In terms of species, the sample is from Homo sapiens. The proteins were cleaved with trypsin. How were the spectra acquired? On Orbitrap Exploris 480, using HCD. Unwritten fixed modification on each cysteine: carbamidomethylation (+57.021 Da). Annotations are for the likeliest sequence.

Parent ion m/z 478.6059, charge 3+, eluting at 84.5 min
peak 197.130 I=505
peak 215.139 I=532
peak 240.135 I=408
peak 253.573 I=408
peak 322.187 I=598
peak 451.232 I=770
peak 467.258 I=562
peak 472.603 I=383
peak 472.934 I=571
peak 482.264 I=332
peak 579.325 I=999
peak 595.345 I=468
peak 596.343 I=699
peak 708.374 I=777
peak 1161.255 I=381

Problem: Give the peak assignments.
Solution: y2 +FR 322.187 | y3 +E 451.232 | y4 +K 579.325 | y5 +E 708.374 | y9^2 596.343 | b4-H2O 482.264 | b5-H2O 595.345 | a2 215.139 | parent-H2O^3 472.603 | parent-NH3^3 472.934

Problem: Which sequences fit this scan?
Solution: ELKELLEKEFR
Chance of being right: 99%

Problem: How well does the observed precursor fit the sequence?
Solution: Using the theoretical m/z of 478.6048, one obtains an error of +2.3 ppm.